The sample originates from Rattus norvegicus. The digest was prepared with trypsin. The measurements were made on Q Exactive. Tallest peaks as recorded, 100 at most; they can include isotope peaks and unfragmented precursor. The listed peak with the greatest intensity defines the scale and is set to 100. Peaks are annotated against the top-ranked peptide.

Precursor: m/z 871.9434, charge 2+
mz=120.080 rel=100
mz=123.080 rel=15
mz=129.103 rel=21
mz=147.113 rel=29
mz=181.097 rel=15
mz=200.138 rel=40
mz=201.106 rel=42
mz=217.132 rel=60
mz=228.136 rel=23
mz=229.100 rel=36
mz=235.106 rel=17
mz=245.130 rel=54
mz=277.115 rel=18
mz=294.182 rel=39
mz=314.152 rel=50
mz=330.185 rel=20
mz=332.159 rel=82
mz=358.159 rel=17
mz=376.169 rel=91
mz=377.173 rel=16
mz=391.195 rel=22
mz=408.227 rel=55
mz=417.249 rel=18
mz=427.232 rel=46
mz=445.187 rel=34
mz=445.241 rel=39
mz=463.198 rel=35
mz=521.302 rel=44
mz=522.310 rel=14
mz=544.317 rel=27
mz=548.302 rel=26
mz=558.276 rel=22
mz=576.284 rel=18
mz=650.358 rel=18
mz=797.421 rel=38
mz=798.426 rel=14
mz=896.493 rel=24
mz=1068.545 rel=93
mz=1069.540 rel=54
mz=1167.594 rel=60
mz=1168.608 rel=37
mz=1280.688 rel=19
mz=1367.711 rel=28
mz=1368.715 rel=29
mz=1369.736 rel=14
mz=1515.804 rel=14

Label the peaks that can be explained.
147.113 (y1 +K); 294.182 (y2 +F); 408.227 (y3 +N); 521.302 (y4 +L); 650.358 (y5 +E); 797.421 (y6 +F); 896.493 (y7 +V); 1068.545 (y9 +GD); 1167.594 (y10 +V); 1280.688 (y11 +L); 1367.711 (y12 +S); 229.100 (b2 +MP); 376.169 (b3 +F); 463.198 (b4 +S); 576.284 (b5 +L); 129.103 (y1-H2O); 391.195 (y3-NH3); 358.159 (b3-H2O); 445.187 (b4-H2O); 558.276 (b5-H2O); 201.106 (a2); 200.138 (int LN-CO); 217.132 (int PF-CO); 228.136 (int LN); 235.106 (int FS); 245.130 (int PF); 314.152 (int PFS-H2O); 332.159 (int PFS); 544.317 (int PFSLV); 120.080 (imm(F)); 377.173 (b3 iso1); 522.310 (y4 iso1); 798.426 (y6 iso1); 1069.540 (y9 iso1); 1368.715 (y12 iso1)

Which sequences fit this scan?
MPFSLVGDVFELNFK (99%)

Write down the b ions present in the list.
b2, b3, b4 and b5.

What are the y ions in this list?
y1, y2, y3, y4, y5, y6, y7, y9, y10, y11 and y12.

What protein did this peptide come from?
Dolichyl-diphosphooligosaccharide--protein glycosyltransferase subunit 2 (Rpn2, P25235), residues 323 to 337.

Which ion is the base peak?
The peak at m/z 120.080 comes from imm(F), that is, the immonium ion of phenylalanine.